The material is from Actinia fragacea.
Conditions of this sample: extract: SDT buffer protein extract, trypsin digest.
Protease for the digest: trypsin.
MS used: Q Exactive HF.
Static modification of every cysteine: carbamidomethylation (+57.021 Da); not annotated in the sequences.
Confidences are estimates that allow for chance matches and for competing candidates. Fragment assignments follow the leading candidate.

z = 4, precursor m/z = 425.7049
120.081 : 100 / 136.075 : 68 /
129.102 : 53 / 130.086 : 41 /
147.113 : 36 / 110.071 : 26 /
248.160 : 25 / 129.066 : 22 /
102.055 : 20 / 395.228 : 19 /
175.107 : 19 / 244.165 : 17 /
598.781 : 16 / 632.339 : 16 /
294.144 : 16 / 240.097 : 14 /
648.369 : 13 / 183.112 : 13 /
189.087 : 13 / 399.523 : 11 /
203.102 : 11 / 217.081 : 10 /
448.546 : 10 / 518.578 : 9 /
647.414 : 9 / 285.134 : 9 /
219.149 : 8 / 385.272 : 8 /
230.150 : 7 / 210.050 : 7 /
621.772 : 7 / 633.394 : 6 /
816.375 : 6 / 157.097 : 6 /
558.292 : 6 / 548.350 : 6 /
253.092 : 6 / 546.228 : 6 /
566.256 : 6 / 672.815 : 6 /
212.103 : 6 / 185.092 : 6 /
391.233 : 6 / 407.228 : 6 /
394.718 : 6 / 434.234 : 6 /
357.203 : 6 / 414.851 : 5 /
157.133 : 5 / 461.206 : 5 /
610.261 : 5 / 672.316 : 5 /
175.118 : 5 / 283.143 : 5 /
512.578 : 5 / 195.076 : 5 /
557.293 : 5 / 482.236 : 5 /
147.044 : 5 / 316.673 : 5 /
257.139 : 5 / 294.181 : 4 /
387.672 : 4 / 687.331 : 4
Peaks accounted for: a1 102.055, immonium H 110.071, immonium F 120.081, y1-H2O 129.102, y1-NH3 130.086, immonium Y 136.075, y1 147.113, y2-H2O 230.150, b2-H2O 240.097, y2 248.160, internal HD 253.092, internal FH-CO 257.139, internal FH 285.134, y3 395.228, y9+++ 399.523, y10+++ 448.546, y4 558.292, y9++ 598.781, y10++ 672.316, y10++ iso1 672.815, y5 687.331, y6 816.375
Match: EQVFHDKEEYFTK
Reliability: 99%
Monoisotopic mass: 1698.7890 Da | Mass error: +0.9 ppm | Intensity explained: 59% | Cleavages seen: 8 of 12 | Source protein: Uncharacterized protein LOC116306176 (LOC116306176, A0A6P8J1V9) | Location: 40-52 | Termini: one end was not made by the enzyme | Order taken from the database: E1-V3, H5-K7